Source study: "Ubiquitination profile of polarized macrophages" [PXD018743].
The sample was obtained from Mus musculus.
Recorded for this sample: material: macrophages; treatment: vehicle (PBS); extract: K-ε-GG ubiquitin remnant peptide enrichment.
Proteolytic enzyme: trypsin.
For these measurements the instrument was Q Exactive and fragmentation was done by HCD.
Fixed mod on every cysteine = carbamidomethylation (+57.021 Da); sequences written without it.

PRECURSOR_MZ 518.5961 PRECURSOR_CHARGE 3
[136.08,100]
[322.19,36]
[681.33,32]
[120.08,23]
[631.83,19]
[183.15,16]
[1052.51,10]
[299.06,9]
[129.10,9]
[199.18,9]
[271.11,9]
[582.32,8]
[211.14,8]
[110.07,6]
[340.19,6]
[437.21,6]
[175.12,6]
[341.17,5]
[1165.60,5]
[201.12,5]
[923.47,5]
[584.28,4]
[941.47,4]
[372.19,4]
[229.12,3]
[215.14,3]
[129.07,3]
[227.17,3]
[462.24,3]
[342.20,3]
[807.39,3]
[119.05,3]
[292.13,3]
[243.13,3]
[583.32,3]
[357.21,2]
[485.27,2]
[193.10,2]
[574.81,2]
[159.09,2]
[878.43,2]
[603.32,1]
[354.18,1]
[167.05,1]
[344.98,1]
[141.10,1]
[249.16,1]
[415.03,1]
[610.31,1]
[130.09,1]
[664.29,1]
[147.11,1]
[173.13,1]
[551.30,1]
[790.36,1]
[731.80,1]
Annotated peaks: 175.12: y1; 322.19: y2; 437.21: y3; 584.28: y4; 681.33: y5; 341.17: y5 2+; 923.47: y6; 462.24: y6 2+; 1052.51: y7; 1165.60: y8; 631.83: y9 2+; 129.07: b2; 292.13: b3; 183.15: internal-PL-CO; 211.14: internal-PL; 215.14: internal-LE-CO; 243.13: internal-LE; 340.19: internal-PLE; 354.18: internal-EK[GG]-H2O; 372.19: internal-EK[GG]; 485.27: internal-LEK[GG]; 582.32: internal-PLEK[GG]; 120.08: imm F; 136.08: imm Y
Rank 1: AGYPLEK[GG]PFDFR
Match probability: 99%
Molecular formula: C73H104N18O20
Theoretical neutral mass: 1552.7674 Da
Precursor mass error: -0.6 ppm
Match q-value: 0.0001
Protein match: Sphingosine-1-phosphate lyase 1 (Sgpl1, Q8R0X7)
Protein's organism: Mus musculus
Observed mass: 1552.766 Da